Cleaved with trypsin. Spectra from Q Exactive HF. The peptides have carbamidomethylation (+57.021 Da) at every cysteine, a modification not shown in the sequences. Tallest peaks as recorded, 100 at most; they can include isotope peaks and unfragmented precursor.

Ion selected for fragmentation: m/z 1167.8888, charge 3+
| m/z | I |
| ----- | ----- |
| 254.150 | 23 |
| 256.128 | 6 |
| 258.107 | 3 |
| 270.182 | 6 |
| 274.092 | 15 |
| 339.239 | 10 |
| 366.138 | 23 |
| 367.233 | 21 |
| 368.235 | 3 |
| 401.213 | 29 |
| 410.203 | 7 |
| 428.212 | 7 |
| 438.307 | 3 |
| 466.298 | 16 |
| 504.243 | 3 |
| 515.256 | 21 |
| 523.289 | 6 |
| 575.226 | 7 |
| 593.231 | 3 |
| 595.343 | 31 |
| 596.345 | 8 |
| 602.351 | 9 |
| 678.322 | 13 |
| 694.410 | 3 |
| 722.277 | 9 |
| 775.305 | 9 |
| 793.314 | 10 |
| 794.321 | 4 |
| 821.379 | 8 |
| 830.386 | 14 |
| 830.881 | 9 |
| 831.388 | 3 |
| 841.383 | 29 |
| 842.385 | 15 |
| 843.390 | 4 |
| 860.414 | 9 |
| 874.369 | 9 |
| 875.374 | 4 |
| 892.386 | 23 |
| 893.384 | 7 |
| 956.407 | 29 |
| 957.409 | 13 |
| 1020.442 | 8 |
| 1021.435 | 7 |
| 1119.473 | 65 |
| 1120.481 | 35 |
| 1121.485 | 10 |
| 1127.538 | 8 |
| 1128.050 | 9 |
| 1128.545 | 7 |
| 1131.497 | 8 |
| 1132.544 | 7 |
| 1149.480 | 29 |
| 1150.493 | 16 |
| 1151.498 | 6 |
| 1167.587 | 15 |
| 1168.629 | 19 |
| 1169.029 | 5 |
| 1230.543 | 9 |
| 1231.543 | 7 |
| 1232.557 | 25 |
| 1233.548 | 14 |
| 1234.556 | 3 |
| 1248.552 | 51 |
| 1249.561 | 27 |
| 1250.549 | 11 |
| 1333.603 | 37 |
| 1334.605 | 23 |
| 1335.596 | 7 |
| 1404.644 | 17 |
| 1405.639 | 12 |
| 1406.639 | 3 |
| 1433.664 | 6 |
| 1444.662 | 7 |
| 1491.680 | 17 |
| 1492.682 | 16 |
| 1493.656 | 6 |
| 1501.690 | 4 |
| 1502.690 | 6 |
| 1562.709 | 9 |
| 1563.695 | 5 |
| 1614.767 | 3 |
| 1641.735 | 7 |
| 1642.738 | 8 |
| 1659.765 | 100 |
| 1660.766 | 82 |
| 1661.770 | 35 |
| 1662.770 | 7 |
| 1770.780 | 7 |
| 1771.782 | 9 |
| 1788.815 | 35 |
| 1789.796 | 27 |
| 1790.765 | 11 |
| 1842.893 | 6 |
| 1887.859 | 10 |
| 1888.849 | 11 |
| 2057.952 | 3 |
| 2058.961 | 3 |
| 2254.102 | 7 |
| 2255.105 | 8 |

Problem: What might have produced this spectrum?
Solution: {"ECVGFEAVQEVPVGLVQ(deam)PASATLYDYYNPER": "99%"}

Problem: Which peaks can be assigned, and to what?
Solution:
y14 1659.77
y14 isotope 1660.77
y8 1119.47
b11 1248.55
y10 1333.60
y14 2nd isotope 1661.77
y8 isotope 1120.48
y15 1788.82
PVGLVQ(deam) internal 595.34
b10 1149.48
y7 956.41
y6 841.38
y3 401.21
b11 isotope 1249.56
y9 1232.56
PVG internal 254.15
b8 892.39
y10 isotope 1334.61
y4 515.26
PVGL internal 367.23
y12 1491.68
y11 1404.64
y12 isotope 1492.68
b10 isotope 1150.49
PVGLV internal 466.30
y6 isotope 842.39
y14++ 830.39
y7 isotope 957.41
y5 678.32
y11 isotope 1405.64
y16 isotope 1888.85
b7 793.31
a10 1121.49
y16 1887.86
b7-H2O 775.31
y14++ isotope 830.88
y13 1562.71
b8-H2O 874.37
b11-H2O 1230.54
y15-NH3 1771.78
b6 722.28
y14-H2O++ 821.38
y14-NH3 1642.74
y20 isotope 2255.11
PVGLVQ(deam) internal isotope 596.35
b9 1020.44
b10-H2O 1131.50
y20++ 1127.54
b11-H2O isotope 1231.54
y14 3rd isotope 1662.77
y14-H2O 1641.74
b13 1444.66
b8 isotope 893.38
y15-H2O 1770.78
b5-H2O 575.23
y20 2254.10
EAVQ internal 428.21
PAS internal 256.13
b14 isotope 1502.69
b10 2nd isotope 1151.50
b17 1842.89
VGL internal 270.18
y6 2nd isotope 843.39
b14 1501.69
b8-H2O isotope 875.37
b7 isotope 794.32
y11 2nd isotope 1406.64
y18 2057.95
b15 1614.77
y18 isotope 2058.96
b5 593.23
QE internal 258.11
PVGL internal isotope 368.24
y14++ 2nd isotope 831.39